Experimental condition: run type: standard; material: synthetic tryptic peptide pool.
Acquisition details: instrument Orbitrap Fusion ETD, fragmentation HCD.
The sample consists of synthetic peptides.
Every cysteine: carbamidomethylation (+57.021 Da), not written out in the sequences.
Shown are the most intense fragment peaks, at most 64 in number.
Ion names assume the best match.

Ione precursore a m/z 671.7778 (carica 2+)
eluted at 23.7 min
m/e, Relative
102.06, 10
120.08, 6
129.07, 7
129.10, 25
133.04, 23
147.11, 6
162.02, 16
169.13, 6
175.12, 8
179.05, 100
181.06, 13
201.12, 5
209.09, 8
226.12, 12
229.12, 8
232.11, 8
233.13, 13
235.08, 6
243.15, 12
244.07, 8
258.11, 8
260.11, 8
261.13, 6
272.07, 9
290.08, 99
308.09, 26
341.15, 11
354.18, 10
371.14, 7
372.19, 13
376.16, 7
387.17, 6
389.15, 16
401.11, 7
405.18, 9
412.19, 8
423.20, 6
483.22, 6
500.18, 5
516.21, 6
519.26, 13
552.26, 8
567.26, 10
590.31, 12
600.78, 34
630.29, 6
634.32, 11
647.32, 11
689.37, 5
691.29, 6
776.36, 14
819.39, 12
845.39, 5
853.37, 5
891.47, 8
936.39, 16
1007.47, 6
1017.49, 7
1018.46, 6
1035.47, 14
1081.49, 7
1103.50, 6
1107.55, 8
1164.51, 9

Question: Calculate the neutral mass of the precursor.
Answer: Subtract 1.00728 from the m/z and multiply the result by 2: 1341.541 Da.

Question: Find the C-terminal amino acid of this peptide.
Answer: That is cysteine (C).

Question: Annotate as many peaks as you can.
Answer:
102.06	E immonium
120.08	F immonium
133.04	C(cam) immonium
179.05	y1
201.12	internal VE-CO
226.12	b2-NH3
229.12	internal VE
232.11	internal CV-CO
243.15	b2
258.11	internal QE
260.11	internal CV
290.08	y2-H2O
308.09	y2
354.18	b3-H2O
372.19	b3
387.17	internal EFQ-H2O
389.15	y3-H2O
405.18	internal EFQ
519.26	b4
630.29	b5-NH3
647.32	b5
776.36	b6
936.39	b7
1007.47	a8
1035.47	b8
1164.51	b9

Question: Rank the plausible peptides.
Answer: NKEFQECVEC
Match confidence: 99%

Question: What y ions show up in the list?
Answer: y1 and y2.

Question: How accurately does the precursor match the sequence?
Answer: Error in ppm: +6.0 (calculated m/z 671.7737).

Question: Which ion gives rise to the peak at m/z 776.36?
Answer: Identity of m/z 776.36: b6 - the first 6 residues (NKEFQE), charge 1+.